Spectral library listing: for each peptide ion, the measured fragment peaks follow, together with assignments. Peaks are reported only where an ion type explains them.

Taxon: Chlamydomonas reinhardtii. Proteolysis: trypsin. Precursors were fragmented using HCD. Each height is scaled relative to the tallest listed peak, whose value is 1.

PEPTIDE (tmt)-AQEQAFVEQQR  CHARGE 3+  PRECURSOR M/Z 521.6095
112.087 | 0.04 (immonium R-NH3)
120.081 | 1.00 (immonium F)
158.092 | 0.08 (y1-NH3)
175.118 | 0.29 (y1)
191.117 | 0.06 (internal AF-CO)
219.112 | 0.05 (internal AF)
219.149 | 0.15 (internal FV-CO)
229.118 | 0.05 (internal VE)
230.169 | 0.20 (cleaved tag)
240.097 | 0.20 (internal QE-H2O)
247.143 | 0.05 (internal FV)
258.108 | 0.06 (internal QE)
273.211 | 0.07 (a1)
286.150 | 0.13 (y2-NH3)
301.206 | 0.33 (b1)
303.176 | 0.08 (y2)
401.269 | 0.07 (a2)
412.238 | 0.07 (b2-NH3)
414.208 | 0.06 (y3-NH3)
429.264 | 0.68 (b2)
431.235 | 0.29 (y3)
530.312 | 0.16 (a3)
541.279 | 0.05 (b3-NH3)
542.266 | 0.07 (y4-H2O)
543.250 | 0.05 (y4-NH3)
558.307 | 0.55 (b3)
560.277 | 0.62 (y4)
658.370 | 0.13 (a4)
659.345 | 0.56 (y5)
686.365 | 0.56 (b4)
729.408 | 0.09 (a5)
740.375 | 0.06 (b5-NH3)
757.401 | 0.45 (b5)
789.385 | 0.04 (y6-NH3)
806.413 | 0.39 (y6)
876.475 | 0.04 (a6)
877.449 | 0.23 (y7)
904.470 | 0.07 (b6)
ID confidence: 0.99

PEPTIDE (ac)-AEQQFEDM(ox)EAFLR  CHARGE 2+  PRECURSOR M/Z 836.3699
114.055 | 0.42 (b1)
120.080 | 0.26 (immonium F)
158.091 | 0.07 (y1-NH3)
175.118 | 0.63 (y1)
243.096 | 0.46 (b2)
271.175 | 0.10 (y2-NH3)
288.201 | 0.29 (y2)
368.154 | 0.17 (internal EQQ-H2O)
371.154 | 0.14 (b3)
386.163 | 0.06 (internal EQQ)
392.143 | 0.06 (internal FED)
418.242 | 0.08 (y3-NH3)
435.269 | 0.33 (y3)
499.212 | 0.11 (b4)
506.306 | 0.47 (y4)
617.338 | 0.08 (y5-H2O)
635.347 | 0.22 (y5)
646.278 | 0.05 (b5)
718.384 | 0.71 (y6-CH4SO)
782.382 | 0.12 (y6)
833.410 | 0.56 (y7-CH4SO)
897.408 | 0.14 (y7)
962.452 | 0.70 (y8-CH4SO)
1026.450 | 0.13 (y8)
1109.520 | 1.00 (y9-CH4SO)
1173.519 | 0.13 (y9)
1237.577 | 0.22 (y10-CH4SO)
ID confidence: 0.99

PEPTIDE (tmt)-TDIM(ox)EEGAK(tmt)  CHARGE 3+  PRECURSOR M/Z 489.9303
159.076 | 0.02 (internal EG-CO)
187.071 | 0.02 (internal EG)
230.170 | 0.30 (cleaved tag)
231.097 | 0.03 (internal EE-CO)
241.081 | 0.07 (internal EE-H2O)
259.074 | 0.03 (internal M(ox)E-H2O)
259.092 | 0.04 (internal EE)
277.084 | 0.04 (internal M(ox)E)
331.217 | 0.05 (b1)
376.275 | 0.43 (y1)
418.248 | 0.02 (a2)
428.235 | 0.01 (b2-H2O)
446.244 | 1.00 (b2)
447.312 | 0.14 (y2)
504.333 | 0.54 (y3)
531.333 | 0.09 (a3)
559.328 | 0.66 (b3)
615.368 | 0.07 (y4-H2O)
633.375 | 0.09 (y4)
642.364 | 0.12 (b4-CH4SO)
706.363 | 0.12 (b4)
744.409 | 0.05 (y5-H2O)
762.414 | 0.05 (y5)
771.406 | 0.05 (b5-CH4SO)
807.411 | 0.02 (a5)
835.404 | 0.04 (b5)
ID confidence: 0.99

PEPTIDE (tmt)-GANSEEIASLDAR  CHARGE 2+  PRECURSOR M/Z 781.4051
112.087 | 0.03 (immonium R-NH3)
158.092 | 0.13 (y1-NH3)
175.118 | 0.27 (y1)
229.129 | 0.07 (y2-NH3)
230.169 | 0.20 (cleaved tag)
246.155 | 1.00 (y2)
259.195 | 0.02 (a1)
287.190 | 0.09 (b1)
316.150 | 0.02 (internal SLD)
330.232 | 0.02 (a2)
344.154 | 0.02 (y3-NH3)
358.227 | 0.03 (b2)
361.181 | 0.03 (y3)
472.270 | 0.07 (b3)
531.308 | 0.03 (a4)
541.293 | 0.03 (b4-H2O)
559.300 | 0.04 (b4)
660.348 | 0.03 (a5)
688.341 | 0.16 (b5)
745.420 | 0.04 (y7)
772.393 | 0.02 (p-H2O++)
772.886 | 0.03 (p-NH3++)
789.388 | 0.04 (a6)
817.384 | 0.39 (b6)
874.459 | 0.03 (y8)
930.469 | 0.14 (b7)
1001.505 | 0.13 (b8)
1003.504 | 0.02 (y9)
1070.527 | 0.04 (b9-H2O)
1088.536 | 0.07 (b9)
1275.611 | 0.02 (y12)
1316.646 | 0.17 (b11)
1387.677 | 0.04 (b12)
ID confidence: 0.99

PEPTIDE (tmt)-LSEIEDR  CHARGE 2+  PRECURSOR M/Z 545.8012
112.087 | 0.17 (immonium R-NH3)
158.092 | 0.16 (y1-NH3)
175.118 | 1.00 (y1)
230.169 | 0.57 (cleaved tag)
243.132 | 0.02 (internal EI)
273.118 | 0.11 (y2-NH3)
290.144 | 0.43 (y2)
315.257 | 0.11 (a1)
343.252 | 0.20 (b1)
430.284 | 0.07 (b2)
531.330 | 0.10 (a3)
532.269 | 0.10 (y4)
536.791 | 0.02 (p-H2O++)
559.327 | 0.44 (b3)
644.418 | 0.02 (a4)
672.409 | 0.18 (b4)
748.346 | 0.11 (y6)
773.458 | 0.03 (a5)
801.451 | 0.18 (b5)
916.481 | 0.17 (b6)
ID confidence: 0.90

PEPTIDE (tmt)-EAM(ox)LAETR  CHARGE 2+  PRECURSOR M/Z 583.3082
112.087 | 0.03 (immonium R-NH3)
158.092 | 0.06 (y1-NH3)
175.118 | 0.20 (y1)
230.169 | 0.14 (cleaved tag)
258.155 | 0.01 (y2-H2O)
259.139 | 0.08 (y2-NH3)
276.165 | 0.43 (y2)
331.216 | 0.10 (a1)
359.211 | 0.11 (b1)
402.254 | 0.04 (a2)
430.248 | 0.07 (b2)
476.245 | 0.02 (y4)
513.285 | 0.10 (b3-CH4SO)
551.307 | 1.00 (p-CH4SO++)
577.283 | 0.04 (b3)
589.327 | 0.03 (y5)
626.369 | 0.13 (b4-CH4SO)
672.366 | 0.03 (y6-CH4SO)
690.367 | 0.03 (b4)
697.406 | 0.16 (b5-CH4SO)
743.402 | 0.10 (y7-CH4SO)
761.403 | 0.03 (b5)
826.448 | 0.19 (b6-CH4SO)
872.442 | 0.04 (b6-H2O)
890.446 | 0.02 (b6)
ID confidence: 0.99